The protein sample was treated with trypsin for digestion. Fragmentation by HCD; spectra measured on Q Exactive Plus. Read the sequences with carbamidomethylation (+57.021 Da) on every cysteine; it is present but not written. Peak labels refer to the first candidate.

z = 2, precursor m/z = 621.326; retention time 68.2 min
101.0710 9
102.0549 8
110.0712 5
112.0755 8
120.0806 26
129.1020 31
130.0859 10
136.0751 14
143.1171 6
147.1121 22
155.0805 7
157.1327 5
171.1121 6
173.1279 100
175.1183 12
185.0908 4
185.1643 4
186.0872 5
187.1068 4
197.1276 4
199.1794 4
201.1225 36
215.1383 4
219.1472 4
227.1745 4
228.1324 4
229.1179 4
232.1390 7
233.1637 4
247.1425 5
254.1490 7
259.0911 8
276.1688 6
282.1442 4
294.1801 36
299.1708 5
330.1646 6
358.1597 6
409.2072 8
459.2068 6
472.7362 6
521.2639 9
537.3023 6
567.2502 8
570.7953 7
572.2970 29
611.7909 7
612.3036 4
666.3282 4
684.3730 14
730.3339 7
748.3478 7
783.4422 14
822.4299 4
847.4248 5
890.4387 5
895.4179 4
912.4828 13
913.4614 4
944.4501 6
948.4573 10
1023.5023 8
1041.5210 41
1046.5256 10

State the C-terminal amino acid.
Lysine (K).

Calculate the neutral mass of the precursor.
Neutral mass: 1240.637 Da; formula: (m/z − 1.00728) × 2.

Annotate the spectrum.
- 102.05: immonium E
- 120.08: immonium F
- 129.10: y1-H2O
- 130.09: y1-NH3
- 147.11: y1
- 173.13: a2
- 201.12: b2
- 219.15: internal-VF-CO
- 229.12: internal-VE
- 247.14: internal-VF
- 259.09: internal-EE
- 276.17: y2-H2O
- 294.18: y2
- 330.16: b3
- 358.16: internal-VEE
- 409.21: y3
- 459.21: b4
- 521.26: y8^2+
- 537.30: y4
- 570.80: y9^2+
- 684.37: y5
- 783.44: y6
- 912.48: y7
- 948.46: b8
- 1023.50: y8-H2O
- 1041.52: y8

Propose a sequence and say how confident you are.
TVEEVFKDFK
Confidence: 99%
Other contenders: n/a

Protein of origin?
PHD-type domain-containing protein (Mp_1g01670, A0AAF6AKG2), residues 12 to 21; the same sequence is also encoded elsewhere (other genes: 1).

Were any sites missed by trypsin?
Total missed: 1 (after K7).

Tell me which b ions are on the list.
b2, b3, b4 and b8.